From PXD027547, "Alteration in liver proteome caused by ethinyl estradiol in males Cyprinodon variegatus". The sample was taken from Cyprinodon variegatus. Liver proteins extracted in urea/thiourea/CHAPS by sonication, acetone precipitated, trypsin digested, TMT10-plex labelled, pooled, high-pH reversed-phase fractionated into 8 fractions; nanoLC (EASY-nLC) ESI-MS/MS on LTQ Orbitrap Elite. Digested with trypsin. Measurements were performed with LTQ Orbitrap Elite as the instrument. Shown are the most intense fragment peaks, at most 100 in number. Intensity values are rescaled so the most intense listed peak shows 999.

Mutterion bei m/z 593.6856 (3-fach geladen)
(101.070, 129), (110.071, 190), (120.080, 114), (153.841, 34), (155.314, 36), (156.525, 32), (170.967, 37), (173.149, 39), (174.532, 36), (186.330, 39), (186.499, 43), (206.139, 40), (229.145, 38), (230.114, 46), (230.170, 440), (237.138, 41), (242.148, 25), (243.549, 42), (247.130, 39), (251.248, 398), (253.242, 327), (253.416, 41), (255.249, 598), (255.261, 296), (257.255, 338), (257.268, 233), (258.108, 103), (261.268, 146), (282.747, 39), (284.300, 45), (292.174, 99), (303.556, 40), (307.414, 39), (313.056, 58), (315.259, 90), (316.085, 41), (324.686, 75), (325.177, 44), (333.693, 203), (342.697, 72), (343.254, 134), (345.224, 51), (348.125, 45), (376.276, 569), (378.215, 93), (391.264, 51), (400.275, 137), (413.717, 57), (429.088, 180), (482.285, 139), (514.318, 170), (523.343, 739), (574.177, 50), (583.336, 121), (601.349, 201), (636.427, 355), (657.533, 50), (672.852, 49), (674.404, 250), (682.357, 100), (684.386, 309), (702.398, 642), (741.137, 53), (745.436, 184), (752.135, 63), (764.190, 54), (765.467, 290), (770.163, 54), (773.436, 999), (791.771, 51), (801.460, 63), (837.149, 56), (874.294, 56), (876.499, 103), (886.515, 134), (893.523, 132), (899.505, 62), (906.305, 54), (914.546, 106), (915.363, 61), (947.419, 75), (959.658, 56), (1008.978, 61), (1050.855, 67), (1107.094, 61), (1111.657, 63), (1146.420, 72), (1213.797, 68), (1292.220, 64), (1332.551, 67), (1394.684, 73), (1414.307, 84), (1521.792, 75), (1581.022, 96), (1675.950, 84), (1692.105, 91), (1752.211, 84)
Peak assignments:
b6 773.436
y2 523.343
b5 702.398
y1 376.276
whole tag 230.170
y3 636.427
b5-H2O 684.386
y4 765.467
a5 674.404
b4 601.349
a6 745.436
b3 514.318
b2 400.275
b1 343.254
b7 886.515
y5 893.523
imm(Q) 101.070
b4-H2O 583.336
imm(F) 120.080
y5-NH3 876.499
internal-QE 258.108
a1 315.259
internal-QE-CO 230.114
internal-IQ 242.148
Proposed sequence: (tmt)-IGNSTAIQELFK(tmt)
Confidence: 99%
Close rivals: -
PTMs: a TMT 6/10/11-plex tag on the N-terminus and a TMT 6/10/11-plex tag on K12; Monoisotopic mass: 1778.0344 Da; Precursor error: +0.3 ppm; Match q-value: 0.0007; Peptide ends: one end was not made by the enzyme; Residues whose order the peaks leave open: none